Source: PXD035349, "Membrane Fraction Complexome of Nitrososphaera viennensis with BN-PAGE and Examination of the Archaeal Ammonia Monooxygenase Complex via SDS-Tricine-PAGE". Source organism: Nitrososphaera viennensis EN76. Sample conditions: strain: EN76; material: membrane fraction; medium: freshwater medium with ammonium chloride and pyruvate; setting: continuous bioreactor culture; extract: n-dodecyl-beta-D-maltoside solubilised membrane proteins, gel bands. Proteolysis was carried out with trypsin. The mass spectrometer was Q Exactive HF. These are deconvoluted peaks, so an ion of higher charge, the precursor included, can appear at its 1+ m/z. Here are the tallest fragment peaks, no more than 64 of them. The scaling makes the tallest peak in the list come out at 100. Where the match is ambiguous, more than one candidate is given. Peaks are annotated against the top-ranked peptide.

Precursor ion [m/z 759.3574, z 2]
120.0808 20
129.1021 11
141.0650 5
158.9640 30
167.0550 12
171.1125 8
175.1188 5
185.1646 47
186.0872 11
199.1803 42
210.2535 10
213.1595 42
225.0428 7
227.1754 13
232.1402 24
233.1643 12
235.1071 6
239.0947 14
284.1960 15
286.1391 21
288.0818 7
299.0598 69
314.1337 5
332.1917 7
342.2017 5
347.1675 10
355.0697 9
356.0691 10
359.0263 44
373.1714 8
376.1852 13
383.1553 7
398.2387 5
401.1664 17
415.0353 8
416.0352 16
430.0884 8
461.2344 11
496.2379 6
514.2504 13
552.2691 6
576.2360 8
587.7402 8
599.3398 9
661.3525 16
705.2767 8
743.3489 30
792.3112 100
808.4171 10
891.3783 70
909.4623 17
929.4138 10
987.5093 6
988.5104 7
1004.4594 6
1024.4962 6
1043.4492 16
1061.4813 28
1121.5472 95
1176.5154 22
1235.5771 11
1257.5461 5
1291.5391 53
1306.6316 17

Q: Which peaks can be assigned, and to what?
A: y1 175.1188; a2 199.1803; b2 227.1754; y2 232.1402; internal DGL 286.1391; internal DDG 288.0818; b3 342.2017; y3 347.1675; internal LDDG 401.1664; b5-H2O 496.2379; b5 514.2504; y5 576.2360; y6 705.2767; y7 792.3112; y8 891.3783; y9 1004.4594; y10 1061.4813; y11 1176.5154; y12 1291.5391

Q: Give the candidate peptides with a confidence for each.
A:
#1 LLDDGLVSENDDGR (confidence 99%)